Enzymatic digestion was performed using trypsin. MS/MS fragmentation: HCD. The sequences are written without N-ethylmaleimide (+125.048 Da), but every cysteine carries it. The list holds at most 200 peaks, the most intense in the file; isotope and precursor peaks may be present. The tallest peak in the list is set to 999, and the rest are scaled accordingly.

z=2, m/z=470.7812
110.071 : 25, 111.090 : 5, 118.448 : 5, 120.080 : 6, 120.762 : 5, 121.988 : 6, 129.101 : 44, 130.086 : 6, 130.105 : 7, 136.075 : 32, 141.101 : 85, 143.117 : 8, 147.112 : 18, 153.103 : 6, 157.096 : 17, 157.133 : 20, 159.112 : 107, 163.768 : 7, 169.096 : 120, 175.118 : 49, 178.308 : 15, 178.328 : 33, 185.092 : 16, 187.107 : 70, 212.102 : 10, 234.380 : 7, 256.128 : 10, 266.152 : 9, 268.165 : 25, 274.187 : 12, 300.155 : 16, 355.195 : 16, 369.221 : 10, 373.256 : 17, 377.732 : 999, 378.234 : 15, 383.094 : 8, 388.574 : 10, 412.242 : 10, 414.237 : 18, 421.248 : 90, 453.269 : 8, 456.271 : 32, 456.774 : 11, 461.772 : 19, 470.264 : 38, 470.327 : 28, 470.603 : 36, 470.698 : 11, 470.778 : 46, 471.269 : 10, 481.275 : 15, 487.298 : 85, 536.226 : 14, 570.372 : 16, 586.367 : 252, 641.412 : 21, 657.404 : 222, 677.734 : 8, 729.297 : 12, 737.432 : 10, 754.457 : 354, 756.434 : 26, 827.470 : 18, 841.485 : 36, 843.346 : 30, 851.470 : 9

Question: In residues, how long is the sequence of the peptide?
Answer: Length: 9 residues.

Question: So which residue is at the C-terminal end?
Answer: The residue is arginine (R).

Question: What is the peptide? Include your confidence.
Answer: VSPAVNVVR
Match confidence: very strong, 99%
Could also be: none

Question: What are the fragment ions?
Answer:
157.096: int(SP-CO)
159.112: a2
169.096: b2-H2O
175.118: y1
185.092: int(SP)
187.107: b2
256.128: int(SPA)
266.152: b3-H2O
268.165: int(PAV)
274.187: y2
355.195: b4
369.221: y7-NH3 2+
373.256: y3
377.732: y7 2+
378.234: y7 2+ M+1
412.242: y8-H2O 2+
421.248: y8 2+
461.772: p-H2O 2+
481.275: int(PAVNV)
487.298: y4
586.367: y5
657.404: y6
737.432: y7-NH3
754.457: y7
841.485: y8

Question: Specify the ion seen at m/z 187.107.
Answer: The ion b2 gives the peak at m/z 187.107; it corresponds to the first 2 residues (VS), charge 1+.

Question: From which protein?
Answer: ATP synthase F(0) complex subunit e, mitochondrial (Rt10032_c02g0764, A0A511K8S9, Rhodotorula toruloides), residues 2 to 10; number of other genes with the same peptide: 2.

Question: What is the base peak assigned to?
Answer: The peak at m/z 377.732 is the ion y7 2+, which here means the last 7 residues (PAVNVVR), charge 2+.

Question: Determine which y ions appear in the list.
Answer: y1, y2, y3, y4, y5, y6, y7 and y8.